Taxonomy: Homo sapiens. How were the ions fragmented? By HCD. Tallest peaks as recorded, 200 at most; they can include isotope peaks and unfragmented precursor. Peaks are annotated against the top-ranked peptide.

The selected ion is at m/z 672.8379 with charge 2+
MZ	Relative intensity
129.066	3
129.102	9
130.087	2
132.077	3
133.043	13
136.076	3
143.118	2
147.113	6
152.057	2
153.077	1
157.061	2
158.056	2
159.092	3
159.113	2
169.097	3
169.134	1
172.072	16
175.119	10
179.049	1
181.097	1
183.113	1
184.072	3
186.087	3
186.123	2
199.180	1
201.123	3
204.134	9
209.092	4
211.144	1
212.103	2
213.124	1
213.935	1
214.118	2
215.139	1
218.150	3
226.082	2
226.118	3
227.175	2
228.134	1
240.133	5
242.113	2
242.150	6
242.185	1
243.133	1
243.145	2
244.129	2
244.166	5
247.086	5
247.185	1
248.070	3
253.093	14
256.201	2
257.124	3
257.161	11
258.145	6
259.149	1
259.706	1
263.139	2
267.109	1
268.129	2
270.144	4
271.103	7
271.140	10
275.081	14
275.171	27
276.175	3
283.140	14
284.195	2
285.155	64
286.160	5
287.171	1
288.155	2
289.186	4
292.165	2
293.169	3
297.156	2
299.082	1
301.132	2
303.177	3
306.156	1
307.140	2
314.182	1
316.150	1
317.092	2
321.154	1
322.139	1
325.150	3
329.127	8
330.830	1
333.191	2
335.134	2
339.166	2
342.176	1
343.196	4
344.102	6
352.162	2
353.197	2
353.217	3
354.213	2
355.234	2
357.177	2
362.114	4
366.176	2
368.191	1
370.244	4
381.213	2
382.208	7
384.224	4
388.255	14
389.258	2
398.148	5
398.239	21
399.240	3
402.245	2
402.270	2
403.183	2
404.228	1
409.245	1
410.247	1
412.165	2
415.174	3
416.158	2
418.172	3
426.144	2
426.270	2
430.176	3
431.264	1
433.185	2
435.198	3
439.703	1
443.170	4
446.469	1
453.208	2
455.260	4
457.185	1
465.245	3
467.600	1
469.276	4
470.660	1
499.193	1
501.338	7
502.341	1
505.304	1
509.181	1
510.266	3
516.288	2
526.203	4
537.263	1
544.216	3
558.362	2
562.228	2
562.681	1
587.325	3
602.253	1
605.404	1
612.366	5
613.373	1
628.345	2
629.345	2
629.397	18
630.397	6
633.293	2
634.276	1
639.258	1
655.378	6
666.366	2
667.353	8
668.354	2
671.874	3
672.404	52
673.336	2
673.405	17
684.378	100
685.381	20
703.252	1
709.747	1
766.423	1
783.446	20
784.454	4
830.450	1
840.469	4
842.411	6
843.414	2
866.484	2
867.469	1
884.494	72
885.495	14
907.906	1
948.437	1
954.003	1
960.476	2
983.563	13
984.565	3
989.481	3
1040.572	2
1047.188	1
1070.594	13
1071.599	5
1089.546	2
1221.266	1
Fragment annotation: {"175.119": "y1 +R", "303.177": "y2 +Q", "402.245": "y3 +V", "516.288": "y4 +N", "587.325": "y5 +A", "684.378": "y6 +P", "783.446": "y7 +V", "884.494": "y8 +T", "983.563": "y9 +V", "1070.594": "y10 +S", "275.081": "b3 +GGC[Carbamidomethyl]", "362.114": "b4 +S", "562.228": "b6 +VT", "667.353": "y6-NH3", "766.423": "y7-NH3", "866.484": "y8-H2O", "867.469": "y8-NH3", "344.102": "b4-H2O", "443.170": "b5-H2O", "544.216": "b6-H2O", "247.086": "a3", "270.144": "internal SVT-H2O", "283.140": "internal PAN", "285.155": "internal ANV", "288.155": "internal SVT", "342.176": "internal NVQ", "382.208": "internal VPAN", "510.266": "internal PANVQ", "133.043": "imm. C(cam)", "286.160": "internal ANV iso1", "668.354": "y6-NH3 iso1", "685.381": "y6 iso1", "784.454": "y7 iso1", "885.495": "y8 iso1", "984.565": "y9 iso1", "1071.599": "y10 iso1"}
Top candidate: GGC[Carbamidomethyl]SVTVPANVQR
Confidence: 99%
Molecular formula: C54H93N19O19S | Calculated monoisotopic mass: 1343.6616 Da | Mass error: -0.2 ppm | Matched intensity: 44% | Backbone bonds with an ion: 10 of 12 | Measured neutral mass: 1343.661 Da | Order taken from the database: G1-C3